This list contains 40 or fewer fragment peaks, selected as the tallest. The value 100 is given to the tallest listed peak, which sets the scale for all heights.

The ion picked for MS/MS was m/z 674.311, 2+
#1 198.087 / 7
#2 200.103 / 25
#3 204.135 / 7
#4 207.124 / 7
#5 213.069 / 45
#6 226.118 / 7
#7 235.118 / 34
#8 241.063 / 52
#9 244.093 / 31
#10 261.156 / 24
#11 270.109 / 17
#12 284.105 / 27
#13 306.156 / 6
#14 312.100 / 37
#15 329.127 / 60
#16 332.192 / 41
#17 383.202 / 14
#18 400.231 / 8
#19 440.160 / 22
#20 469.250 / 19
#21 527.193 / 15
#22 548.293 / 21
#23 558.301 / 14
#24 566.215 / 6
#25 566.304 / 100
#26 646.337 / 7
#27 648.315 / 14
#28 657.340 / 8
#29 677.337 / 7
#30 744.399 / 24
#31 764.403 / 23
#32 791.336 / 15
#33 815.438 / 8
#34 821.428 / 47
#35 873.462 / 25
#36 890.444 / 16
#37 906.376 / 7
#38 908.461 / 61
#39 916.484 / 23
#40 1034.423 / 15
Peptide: C(pyrocam)PAQSGPTPHAGGK
Confidence in the match: fair, 75%
Peak annotations:
#1 198.087 / 7 [unassigned]
#2 200.103 / 25 [internal AQ]
#3 204.135 / 7 [y2+]
#4 207.124 / 7 [internal PH-CO]
#5 213.069 / 45 [a2+]
#6 226.118 / 7 [unassigned]
#7 235.118 / 34 [internal PH]
#8 241.063 / 52 [b2+]
#9 244.093 / 31 [unassigned]
#10 261.156 / 24 [y3+]
#11 270.109 / 17 [unassigned]
#12 284.105 / 27 [a3+]
#13 306.156 / 6 [internal PHA]
#14 312.100 / 37 [b3+]
#15 329.127 / 60 [unassigned]
#16 332.192 / 41 [y4+]
#17 383.202 / 14 [unassigned]
#18 400.231 / 8 [unassigned]
#19 440.160 / 22 [b4+]
#20 469.250 / 19 [y5+]
#21 527.193 / 15 [b5+]
#22 548.293 / 21 [unassigned]
#23 558.301 / 14 [unassigned]
#24 566.215 / 6 [unassigned]
#25 566.304 / 100 [y6+]
#26 646.337 / 7 [unassigned]
#27 648.315 / 14 [unassigned]
#28 657.340 / 8 [unassigned]
#29 677.337 / 7 [unassigned]
#30 744.399 / 24 [unassigned]
#31 764.403 / 23 [y8+]
#32 791.336 / 15 [unassigned]
#33 815.438 / 8 [unassigned]
#34 821.428 / 47 [y9+]
#35 873.462 / 25 [unassigned]
#36 890.444 / 16 [y10-H2O+]
#37 906.376 / 7 [unassigned]
#38 908.461 / 61 [y10+]
#39 916.484 / 23 [unassigned]
#40 1034.423 / 15 [unassigned]

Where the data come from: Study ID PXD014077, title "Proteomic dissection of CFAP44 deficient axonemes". The specimen is from Leishmania mexicana MHOM/GT/2001/U1103. Conditions of this sample: strain: MHOM/GT/2001/U1103 Cas9 T7; material: flagellar skeletons (axonemes) of promastigotes; genotype: parental (Cas9 T7); extract: detergent- and salt-insoluble flagellar skeleton fraction. Digested with trypsin. For these measurements the instrument was Q Exactive and fragmentation was done by HCD.